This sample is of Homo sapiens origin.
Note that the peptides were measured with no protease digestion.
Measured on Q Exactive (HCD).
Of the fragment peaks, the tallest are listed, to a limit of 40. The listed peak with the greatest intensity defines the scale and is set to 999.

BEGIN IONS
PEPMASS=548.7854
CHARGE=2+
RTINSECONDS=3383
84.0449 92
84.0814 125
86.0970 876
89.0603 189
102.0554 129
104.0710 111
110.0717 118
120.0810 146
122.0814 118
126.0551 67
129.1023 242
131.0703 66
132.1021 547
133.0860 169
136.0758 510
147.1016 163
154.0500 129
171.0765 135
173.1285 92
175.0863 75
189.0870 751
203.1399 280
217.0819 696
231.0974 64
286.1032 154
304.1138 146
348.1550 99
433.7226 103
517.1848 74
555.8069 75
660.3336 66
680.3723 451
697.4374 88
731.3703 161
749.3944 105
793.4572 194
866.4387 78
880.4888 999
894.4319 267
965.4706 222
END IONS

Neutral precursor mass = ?
That works out to 1095.556 Da: (m/z − 1.00728) × 2.

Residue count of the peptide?
Length: 10 residues.

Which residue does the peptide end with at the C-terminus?
L/I (leucine or isoleucine).

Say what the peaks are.
y8 (880.4888), imm(L/I) (86.0970), a2 (189.0870), b2 (217.0819), y1 (132.1021), imm(Y) (136.0758), y6 (680.3723), y2 (203.1399), b8 (894.4319), b9 (965.4706), y7 (793.4572), b7 (731.3703), b3-H2O (286.1032), b3 (304.1138), imm(E) (102.0554), imm(E-H2O) (84.0449), a8 (866.4387), b6 (660.3336)

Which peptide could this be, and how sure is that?
SESISRAYAL (0.99)

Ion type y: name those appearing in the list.
y1, y2, y6, y7 and y8.

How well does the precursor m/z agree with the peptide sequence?
m/z calculated: 548.7853. Resulting error: +0.2 ppm.

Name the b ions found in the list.
b2, b3, b6, b7, b8 and b9.

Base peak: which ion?
The peak at m/z 880.4888 belongs to y8, i.e. the last 8 residues (SISRAYAL), charge 1+.